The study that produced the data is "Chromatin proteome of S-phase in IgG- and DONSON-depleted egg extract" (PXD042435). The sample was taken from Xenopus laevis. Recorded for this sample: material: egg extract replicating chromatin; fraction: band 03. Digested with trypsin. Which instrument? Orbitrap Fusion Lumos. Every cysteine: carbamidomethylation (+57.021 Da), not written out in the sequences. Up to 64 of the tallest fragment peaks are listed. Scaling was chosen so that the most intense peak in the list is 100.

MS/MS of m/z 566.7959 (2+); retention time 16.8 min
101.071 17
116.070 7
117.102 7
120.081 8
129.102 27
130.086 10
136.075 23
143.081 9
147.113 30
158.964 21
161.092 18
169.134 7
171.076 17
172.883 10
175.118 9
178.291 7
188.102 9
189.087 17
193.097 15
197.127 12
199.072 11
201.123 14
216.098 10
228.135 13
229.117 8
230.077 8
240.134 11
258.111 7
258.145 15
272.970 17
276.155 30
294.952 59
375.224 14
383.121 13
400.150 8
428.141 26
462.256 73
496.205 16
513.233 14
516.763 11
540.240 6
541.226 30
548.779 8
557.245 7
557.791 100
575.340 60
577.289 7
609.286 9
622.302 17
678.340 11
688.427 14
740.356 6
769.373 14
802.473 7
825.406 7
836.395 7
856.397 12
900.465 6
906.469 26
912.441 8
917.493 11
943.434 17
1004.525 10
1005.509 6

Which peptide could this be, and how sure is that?
QSDNIISVEK, 0.99

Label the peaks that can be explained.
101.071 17 a_1
116.070 7 unassigned
117.102 7 unassigned
120.081 8 unassigned
129.102 27 y_1-H2O
130.086 10 y_1-NH3
136.075 23 unassigned
143.081 9 unassigned
147.113 30 y_1
158.964 21 unassigned
161.092 18 unassigned
169.134 7 unassigned
171.076 17 unassigned
172.883 10 unassigned
175.118 9 unassigned
178.291 7 unassigned
188.102 9 a_2
189.087 17 unassigned
193.097 15 unassigned
197.127 12 unassigned
199.072 11 b_2-NH3
201.123 14 int(IS)
216.098 10 b_2
228.135 13 int(NI)
229.117 8 int(VE)
230.077 8 int(DN)
240.134 11 unassigned
258.111 7 unassigned
258.145 15 y_2-H2O
272.970 17 unassigned
276.155 30 y_2
294.952 59 unassigned
375.224 14 y_3
383.121 13 unassigned
400.150 8 unassigned
428.141 26 b_4-NH3
462.256 73 y_4
496.205 16 unassigned
513.233 14 unassigned
516.763 11 unassigned
540.240 6 b_5-H2O
541.226 30 b_5-NH3
548.779 8 unassigned
557.245 7 unassigned
557.791 100 precursor-H2O++
575.340 60 y_5
577.289 7 unassigned
609.286 9 unassigned
622.302 17 unassigned
678.340 11 unassigned
688.427 14 y_6
740.356 6 b_7-H2O
769.373 14 unassigned
802.473 7 y_7
825.406 7 unassigned
836.395 7 unassigned
856.397 12 unassigned
900.465 6 y_8-NH3
906.469 26 unassigned
912.441 8 unassigned
917.493 11 y_8
943.434 17 unassigned
1004.525 10 y_9
1005.509 6 unassigned

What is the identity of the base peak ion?
At m/z 557.791: precursor-H2O++, corresponding to the whole peptide after loss of water.